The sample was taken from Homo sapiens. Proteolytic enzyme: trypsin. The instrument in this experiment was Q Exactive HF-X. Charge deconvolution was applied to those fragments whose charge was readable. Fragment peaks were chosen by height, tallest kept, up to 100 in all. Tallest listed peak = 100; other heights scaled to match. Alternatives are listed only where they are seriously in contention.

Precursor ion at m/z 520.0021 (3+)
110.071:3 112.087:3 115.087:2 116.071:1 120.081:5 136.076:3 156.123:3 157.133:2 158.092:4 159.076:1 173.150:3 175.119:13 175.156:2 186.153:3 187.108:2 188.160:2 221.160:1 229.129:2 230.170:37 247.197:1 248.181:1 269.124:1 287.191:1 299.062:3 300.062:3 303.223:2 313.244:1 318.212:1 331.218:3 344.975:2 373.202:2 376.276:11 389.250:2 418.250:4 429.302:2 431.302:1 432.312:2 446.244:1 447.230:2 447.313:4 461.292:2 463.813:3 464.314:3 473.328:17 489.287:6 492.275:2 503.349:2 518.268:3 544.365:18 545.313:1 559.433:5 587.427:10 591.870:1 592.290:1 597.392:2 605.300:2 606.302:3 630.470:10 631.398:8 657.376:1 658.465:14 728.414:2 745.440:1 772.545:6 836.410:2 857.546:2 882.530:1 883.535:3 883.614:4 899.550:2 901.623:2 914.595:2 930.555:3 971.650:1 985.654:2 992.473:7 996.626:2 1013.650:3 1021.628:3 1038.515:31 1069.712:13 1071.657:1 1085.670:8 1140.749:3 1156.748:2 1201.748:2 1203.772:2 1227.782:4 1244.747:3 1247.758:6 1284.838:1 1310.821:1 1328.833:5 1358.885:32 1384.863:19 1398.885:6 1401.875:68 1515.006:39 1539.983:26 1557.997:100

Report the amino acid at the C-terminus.
The residue is lysine (K).

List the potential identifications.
{"(tmt)-K(tmt)APATSAPK(tmt)": 0.99}

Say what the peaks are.
ion	m/z
y1	376.276
y2	473.328
y3	544.365
y4	631.398
b1	587.427
b2	658.465
b7	1085.670
b8^2	591.870
y7-H2O	882.530
b6-H2O	996.626
a1	559.433
a2	630.470
p	1557.997
tag ion	230.170

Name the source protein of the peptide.
Nascent polypeptide-associated complex subunit alpha, muscle-specific form (NACA, E9PAV3), residues 1445 to 1453.

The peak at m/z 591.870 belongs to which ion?
m/z: 591.870 | Ion: b8^2 | Description: the first 8 residues (KAPATSAP), charge 2+

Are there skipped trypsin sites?
The missed-cleavage count is 1, with no cut after K1.